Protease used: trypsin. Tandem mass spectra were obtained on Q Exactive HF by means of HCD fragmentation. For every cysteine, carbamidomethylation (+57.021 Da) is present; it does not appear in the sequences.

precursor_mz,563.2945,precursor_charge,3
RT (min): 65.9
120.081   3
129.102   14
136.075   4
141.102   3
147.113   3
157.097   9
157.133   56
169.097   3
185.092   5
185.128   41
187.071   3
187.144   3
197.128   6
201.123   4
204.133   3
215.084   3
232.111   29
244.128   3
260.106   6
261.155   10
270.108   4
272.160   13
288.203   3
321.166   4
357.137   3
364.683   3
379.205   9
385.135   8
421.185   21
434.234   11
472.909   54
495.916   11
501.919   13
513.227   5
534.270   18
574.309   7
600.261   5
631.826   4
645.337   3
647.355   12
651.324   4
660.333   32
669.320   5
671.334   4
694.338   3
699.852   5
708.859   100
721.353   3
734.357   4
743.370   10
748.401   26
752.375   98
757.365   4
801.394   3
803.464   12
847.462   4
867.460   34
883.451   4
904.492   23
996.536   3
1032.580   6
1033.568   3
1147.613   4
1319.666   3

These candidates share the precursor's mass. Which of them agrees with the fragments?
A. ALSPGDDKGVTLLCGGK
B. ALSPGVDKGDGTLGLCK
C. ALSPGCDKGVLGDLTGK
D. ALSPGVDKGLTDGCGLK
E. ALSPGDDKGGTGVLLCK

A: ALSPGDDKGVTLLCGGK.

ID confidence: 0.99
Fragment matches: 147.113: y1; 204.133: y2; 261.155: y3; 421.185: y4; 534.270: y5; 647.355: y6; 748.401: y7; 847.462: y8; 904.492: y9; 1032.580: y10; 1147.613: y11; 574.309: y11^2; 631.826: y12^2; 1319.666: y13; 660.333: y13^2; 708.859: y14^2; 472.909: y14^3; 752.375: y15^2; 501.919: y15^3; 185.128: b2; 272.160: b3; 129.102: y1-H2O; 244.128: y3-NH3; 651.324: y13-H2O^2; 699.852: y14-H2O^2; 743.370: y15-H2O^2; 734.357: b15-NH3^2; 157.133: a2; 157.097: int(GV); 185.092: int(SP); 201.123: int(LS); 270.108: int(PGD); 357.137: int(SPGD); 385.135: int(PGDD); 513.227: int(PGDDK)